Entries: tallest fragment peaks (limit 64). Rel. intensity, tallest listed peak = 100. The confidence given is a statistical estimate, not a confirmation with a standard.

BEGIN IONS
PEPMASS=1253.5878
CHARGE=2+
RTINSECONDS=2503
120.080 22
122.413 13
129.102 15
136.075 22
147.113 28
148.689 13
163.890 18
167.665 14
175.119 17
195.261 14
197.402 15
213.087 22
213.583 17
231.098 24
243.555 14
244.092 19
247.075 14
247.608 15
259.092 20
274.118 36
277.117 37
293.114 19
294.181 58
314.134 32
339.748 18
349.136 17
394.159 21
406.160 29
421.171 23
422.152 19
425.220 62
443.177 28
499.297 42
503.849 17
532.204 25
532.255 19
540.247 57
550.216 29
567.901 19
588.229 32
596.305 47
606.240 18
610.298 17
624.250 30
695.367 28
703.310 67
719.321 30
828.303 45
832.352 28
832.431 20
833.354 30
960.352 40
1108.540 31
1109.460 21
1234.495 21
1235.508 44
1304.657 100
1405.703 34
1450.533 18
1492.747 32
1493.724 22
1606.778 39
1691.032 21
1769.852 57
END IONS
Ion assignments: 147.113: y1, 596.305: y6, 695.367: y7, 832.431: y8, 1108.540: y10, 1304.657: y12, 1405.703: y13, 1492.747: y14, 1606.778: y15, 1769.852: y16, 231.098: b2, 624.250: b5, 129.102: y1-H2O, 213.087: b2-H2O, 314.134: b3-H2O, 443.177: b4-H2O, 606.240: b5-H2O, 719.321: b6-H2O, 394.159: int(TEY), 610.298: int(PVFEH), 120.080: immonium F, 136.075: immonium Y
First choice: ETTEYLYNSTPVFEHVGASAYK - 99%
Backbone bonds with an ion: 12 of 21 | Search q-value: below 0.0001

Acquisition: Taxonomy: Prevotella intermedia ATCC 25611 = DSM 20706. Sample conditions: strain: ATCC 25611. Enzymatic digestion was performed using trypsin. The data come from Orbitrap Fusion Lumos.